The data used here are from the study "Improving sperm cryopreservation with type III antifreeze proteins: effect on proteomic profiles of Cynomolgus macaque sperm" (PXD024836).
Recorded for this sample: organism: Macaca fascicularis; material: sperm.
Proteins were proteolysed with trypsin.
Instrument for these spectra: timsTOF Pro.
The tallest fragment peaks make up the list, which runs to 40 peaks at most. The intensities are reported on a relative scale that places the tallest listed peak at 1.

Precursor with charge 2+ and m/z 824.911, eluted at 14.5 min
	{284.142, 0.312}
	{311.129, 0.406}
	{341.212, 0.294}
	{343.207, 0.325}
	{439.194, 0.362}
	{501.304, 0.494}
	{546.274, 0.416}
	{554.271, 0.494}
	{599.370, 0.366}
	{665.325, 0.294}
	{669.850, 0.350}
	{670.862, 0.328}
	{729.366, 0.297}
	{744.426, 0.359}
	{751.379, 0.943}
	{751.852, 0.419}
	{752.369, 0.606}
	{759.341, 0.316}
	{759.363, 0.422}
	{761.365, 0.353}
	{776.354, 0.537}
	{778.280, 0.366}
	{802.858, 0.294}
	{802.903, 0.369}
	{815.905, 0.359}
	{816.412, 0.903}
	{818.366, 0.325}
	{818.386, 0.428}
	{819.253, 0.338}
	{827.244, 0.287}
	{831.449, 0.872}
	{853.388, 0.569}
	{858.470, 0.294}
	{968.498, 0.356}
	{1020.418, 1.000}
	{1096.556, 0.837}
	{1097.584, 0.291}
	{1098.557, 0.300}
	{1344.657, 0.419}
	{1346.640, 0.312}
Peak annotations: [(501.304, "y5"), (744.426, "y7"), (831.449, "y8"), (968.498, "y9"), (1096.556, "y10"), (669.850, "y12^2"), (751.379, "y13^2"), (818.386, "b6"), (1020.418, "b8"), (1344.657, "b11"), (751.852, "b13^2"), (815.905, "p-H2O^2"), (816.412, "p-NH3^2")]
Best candidate: FYELQHSDKPVGTK
Conf.: almost certain, 99%
PTMs: none; Chemical formula: C75H113N19O23; Theoretical neutral mass: 1647.8257 Da; Matched intensity: 44%